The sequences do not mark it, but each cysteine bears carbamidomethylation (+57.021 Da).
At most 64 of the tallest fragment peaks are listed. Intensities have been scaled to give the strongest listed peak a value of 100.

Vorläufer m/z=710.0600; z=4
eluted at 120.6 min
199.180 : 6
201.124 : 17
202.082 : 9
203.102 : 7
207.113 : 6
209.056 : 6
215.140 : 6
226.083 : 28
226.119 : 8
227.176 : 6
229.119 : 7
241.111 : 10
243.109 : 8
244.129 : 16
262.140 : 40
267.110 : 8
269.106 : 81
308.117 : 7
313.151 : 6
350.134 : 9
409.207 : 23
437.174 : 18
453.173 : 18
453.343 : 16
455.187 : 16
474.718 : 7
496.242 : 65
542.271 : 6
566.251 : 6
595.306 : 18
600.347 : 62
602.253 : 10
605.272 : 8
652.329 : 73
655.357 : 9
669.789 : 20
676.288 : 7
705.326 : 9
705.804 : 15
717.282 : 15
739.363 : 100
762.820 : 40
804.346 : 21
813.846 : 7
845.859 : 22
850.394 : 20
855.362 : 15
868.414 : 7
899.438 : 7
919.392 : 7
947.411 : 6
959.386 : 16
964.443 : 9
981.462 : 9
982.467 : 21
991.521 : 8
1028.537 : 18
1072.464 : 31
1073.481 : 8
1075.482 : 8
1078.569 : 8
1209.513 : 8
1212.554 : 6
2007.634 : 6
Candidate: HMWFDNQIHEADTTENQSGVSFDK with an M+1 precursor (55%) or HMWFDNQIHEADTTENQ(+0.98)SGVSFDK (30%) or HMWFDNQIHEADTTEN(+0.98)QSGVSFDK (5%)
From protein: Sodium/potassium-transporting ATPase subunit alpha-1 (ATP1A1, P05023)
Location: 390-413
Organism: Homo sapiens
Precursor neutral mass: 2836.211 Da (M+1 peak)
Interpreted peaks, assuming the first:
199.180 : 6 (unknown)
201.124 : 17 (unknown)
202.082 : 9 (unknown)
203.102 : 7 (int(TT))
207.113 : 6 (unknown)
209.056 : 6 (unknown)
215.140 : 6 (unknown)
226.083 : 28 (unknown)
226.119 : 8 (unknown)
227.176 : 6 (unknown)
229.119 : 7 (unknown)
241.111 : 10 (a2)
243.109 : 8 (int(NQ))
244.129 : 16 (y2-H2O)
262.140 : 40 (y2)
267.110 : 8 (int(HE))
269.106 : 81 (b2)
308.117 : 7 (unknown)
313.151 : 6 (unknown)
350.134 : 9 (b5-H2O++)
409.207 : 23 (y3)
437.174 : 18 (b3-H2O)
453.173 : 18 (int(HEAD))
453.343 : 16 (unknown)
455.187 : 16 (b3)
474.718 : 7 (unknown)
496.242 : 65 (y4)
542.271 : 6 (unknown)
566.251 : 6 (unknown)
595.306 : 18 (y5)
600.347 : 62 (unknown)
602.253 : 10 (b4)
605.272 : 8 (b9++)
652.329 : 73 (y6)
655.357 : 9 (unknown)
669.789 : 20 (b10++)
676.288 : 7 (unknown)
705.326 : 9 (unknown)
705.804 : 15 (y13-NH3++)
717.282 : 15 (b5)
739.363 : 100 (y7)
762.820 : 40 (b12++)
804.346 : 21 (b13-H2O++)
813.846 : 7 (unknown)
845.859 : 22 (unknown)
850.394 : 20 (y8-NH3)
855.362 : 15 (b14-NH3++)
868.414 : 7 (unknown)
899.438 : 7 (unknown)
919.392 : 7 (b15-H2O++)
947.411 : 6 (unknown)
959.386 : 16 (b7)
964.443 : 9 (y9-NH3)
981.462 : 9 (y9)
982.467 : 21 (y9 M+1)
991.521 : 8 (unknown)
1028.537 : 18 (unknown)
1072.464 : 31 (b8)
1073.481 : 8 (unknown)
1075.482 : 8 (unknown)
1078.569 : 8 (unknown)
1209.513 : 8 (b9)
1212.554 : 6 (unknown)
2007.634 : 6 (unknown)

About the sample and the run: Sample from Homo sapiens. Fragmentation = HCD.